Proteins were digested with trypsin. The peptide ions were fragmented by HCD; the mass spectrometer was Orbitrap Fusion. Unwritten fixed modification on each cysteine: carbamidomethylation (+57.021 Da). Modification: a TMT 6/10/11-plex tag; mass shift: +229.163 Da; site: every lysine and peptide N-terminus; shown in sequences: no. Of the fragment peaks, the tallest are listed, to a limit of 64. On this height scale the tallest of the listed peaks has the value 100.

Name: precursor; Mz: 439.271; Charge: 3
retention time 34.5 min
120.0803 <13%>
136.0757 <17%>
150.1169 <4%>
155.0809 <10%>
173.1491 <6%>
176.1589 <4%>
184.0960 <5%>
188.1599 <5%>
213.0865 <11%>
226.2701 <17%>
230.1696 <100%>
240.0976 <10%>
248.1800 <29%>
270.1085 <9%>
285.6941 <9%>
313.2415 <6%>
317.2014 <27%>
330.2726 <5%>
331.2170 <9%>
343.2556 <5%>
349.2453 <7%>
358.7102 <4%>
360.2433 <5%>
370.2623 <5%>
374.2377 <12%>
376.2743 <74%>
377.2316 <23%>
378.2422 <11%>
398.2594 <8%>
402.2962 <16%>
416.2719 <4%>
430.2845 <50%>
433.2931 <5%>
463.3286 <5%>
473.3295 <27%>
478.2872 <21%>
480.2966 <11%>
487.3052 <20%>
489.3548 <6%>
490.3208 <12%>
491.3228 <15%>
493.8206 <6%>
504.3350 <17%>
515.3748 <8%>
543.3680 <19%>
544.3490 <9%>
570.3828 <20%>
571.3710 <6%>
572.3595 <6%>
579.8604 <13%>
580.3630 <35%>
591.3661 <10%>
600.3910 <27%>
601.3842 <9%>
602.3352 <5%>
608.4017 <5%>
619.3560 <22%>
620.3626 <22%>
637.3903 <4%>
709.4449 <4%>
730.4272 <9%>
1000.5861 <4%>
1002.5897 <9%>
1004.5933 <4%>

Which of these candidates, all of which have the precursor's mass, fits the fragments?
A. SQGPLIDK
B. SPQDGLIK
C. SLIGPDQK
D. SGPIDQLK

Choice C (SLIGPDQK).

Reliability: confident, 99%
Fragment matches:
cleaved tag	230.1696
y1	376.2743
b2	430.2845
b1	317.2014
b4	600.3910
y3	619.3560
y2-NH3	487.3052
b3	543.3680
y2	504.3350
internal GPD	270.1085
a3	515.3748
y3-NH3	602.3352
y4^2+	358.7102